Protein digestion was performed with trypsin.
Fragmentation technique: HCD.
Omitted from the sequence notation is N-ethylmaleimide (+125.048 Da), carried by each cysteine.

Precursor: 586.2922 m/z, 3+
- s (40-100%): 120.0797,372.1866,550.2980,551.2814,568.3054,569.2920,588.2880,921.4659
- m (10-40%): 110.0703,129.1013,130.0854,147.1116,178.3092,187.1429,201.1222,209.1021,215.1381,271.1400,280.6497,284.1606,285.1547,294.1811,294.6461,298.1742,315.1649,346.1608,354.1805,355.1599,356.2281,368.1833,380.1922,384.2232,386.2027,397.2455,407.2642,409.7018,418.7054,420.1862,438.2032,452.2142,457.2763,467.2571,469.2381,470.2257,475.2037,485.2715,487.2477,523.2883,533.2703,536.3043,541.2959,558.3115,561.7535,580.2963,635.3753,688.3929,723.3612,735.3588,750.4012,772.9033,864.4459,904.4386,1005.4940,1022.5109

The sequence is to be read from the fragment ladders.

Since the precursor at m/z 586.2922 has charge 3+, its neutral mass is 1755.855 Da.

Starting from water plus a proton (19.018), the y series reads from the C-terminus:
y1 147.1116: +128.0938 = K
y2 294.1811: +147.0695 = F
y3 407.2642: +113.0831 = L/I
y4 536.3043: +129.0401 = E
y5 635.3753: +99.0710 = V
y6 750.4012: +115.0259 = D
y7 864.4459: +114.0447 = N
y8 921.4659: +57.0200 = G
y9 1022.5109: +101.0450 = T
The last y ion falls 734.35 short of MH+, which corresponds to an unassigned stretch

b series (read from the N-terminus; start 1.007, a proton):
b2 209.1021: +208.0948 = perhaps A + H (order unknown)
b3 346.1608: +137.0587 = H
b4 475.2037: +129.0429 = E
b5 588.2880: +113.0843 = L/I
b6 735.3588: +147.0708 = F

What the steps support is [208.0948 Da]HELFTGNDVELFK; they leave the rest open. Any L could be I.

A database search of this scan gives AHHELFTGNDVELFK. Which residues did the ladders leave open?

Gap 208.0948 -> AH (208.096)
Calculated mass 1755.858 Da; observed 1755.855 Da.

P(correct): 99%
Labelled peaks: 110.0703: Imm-H | 120.0797: Imm-F | 129.1013: y1-H2O | 130.0854: y1-NH3 | 147.1116: y1 | 209.1021: b2 | 294.1811: y2 | 294.6461: b5^2 | 346.1608: b3 | 368.1833: b6^2 | 380.1922: HEL internal | 407.2642: y3 | 409.7018: b7-H2O^2 | 418.7054: b7^2 | 420.1862: FTGN internal | 475.2037: b4 | 536.3043: y4 | 561.7535: b10^2 | 580.2963: prec-H2O^3 | 588.2880: b5 | 635.3753: y5 | 735.3588: b6 | 750.4012: y6 | 864.4459: y7 | 904.4386: y8-NH3 | 921.4659: y8 | 1005.4940: y9-NH3 | 1022.5109: y9